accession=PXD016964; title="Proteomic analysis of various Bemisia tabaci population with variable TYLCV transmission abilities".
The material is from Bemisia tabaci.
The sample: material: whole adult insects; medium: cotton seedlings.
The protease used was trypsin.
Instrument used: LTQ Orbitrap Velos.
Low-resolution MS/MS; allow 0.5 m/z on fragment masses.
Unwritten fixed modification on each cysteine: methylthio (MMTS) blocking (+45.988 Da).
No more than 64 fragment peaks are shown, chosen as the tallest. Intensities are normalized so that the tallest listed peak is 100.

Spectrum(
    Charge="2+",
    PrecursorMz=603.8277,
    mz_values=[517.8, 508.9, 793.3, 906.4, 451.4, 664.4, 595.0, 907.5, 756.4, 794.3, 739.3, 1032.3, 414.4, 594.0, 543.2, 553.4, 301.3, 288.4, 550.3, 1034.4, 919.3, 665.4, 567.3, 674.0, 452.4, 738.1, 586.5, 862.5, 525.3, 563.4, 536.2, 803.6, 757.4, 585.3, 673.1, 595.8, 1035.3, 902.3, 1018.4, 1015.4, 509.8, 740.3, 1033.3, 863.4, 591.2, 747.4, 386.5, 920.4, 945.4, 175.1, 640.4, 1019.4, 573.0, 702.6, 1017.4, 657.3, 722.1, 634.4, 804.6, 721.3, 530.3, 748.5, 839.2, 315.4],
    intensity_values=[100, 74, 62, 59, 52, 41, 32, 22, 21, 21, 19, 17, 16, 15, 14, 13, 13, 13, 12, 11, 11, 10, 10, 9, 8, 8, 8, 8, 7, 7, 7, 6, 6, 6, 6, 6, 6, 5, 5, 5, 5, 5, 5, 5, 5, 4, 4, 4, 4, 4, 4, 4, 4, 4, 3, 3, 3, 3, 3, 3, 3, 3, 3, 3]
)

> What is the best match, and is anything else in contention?
TAQLENVYIR
Estimated probability: 99%

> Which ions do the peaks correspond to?
y1 = 175.1; y2 = 288.4; b3 = 301.3; b4 = 414.4; y3 = 451.4; y3 iso1 = 452.4; y8-H2O++ = 508.9; y8++ = 517.8; b5-H2O = 525.3; b5 = 543.2; y4 = 550.3; y9++ = 553.4; p-H2O++ = 595.0; b6-NH3 = 640.4; b6 = 657.3; y5 = 664.4; y5 iso1 = 665.4; b7-H2O = 738.1; b7-NH3 = 739.3; b7-NH3 iso1 = 740.3; b7 = 756.4; b7 iso1 = 757.4; y6 = 793.3; y6 iso1 = 794.3; b8-NH3 = 902.3; y7 = 906.4; y7 iso1 = 907.5; b8 = 919.3; b8 iso1 = 920.4; b9-NH3 = 1015.4; y8-NH3 = 1017.4; b9 = 1032.3; b9 iso1 = 1033.3; y8 = 1034.4; y8 iso1 = 1035.3

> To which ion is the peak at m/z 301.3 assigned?
You are looking at b3 at m/z 301.3, which corresponds to the first 3 residues (TAQ), charge 1+.

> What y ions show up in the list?
y1, y2, y3, y4, y5, y6, y7, y8 and y9.

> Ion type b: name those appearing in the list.
b3, b4, b5, b6, b7, b8 and b9.

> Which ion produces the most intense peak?
mz=517.8; ion=y8++; description=the last 8 residues (QLENVYIR), charge 2+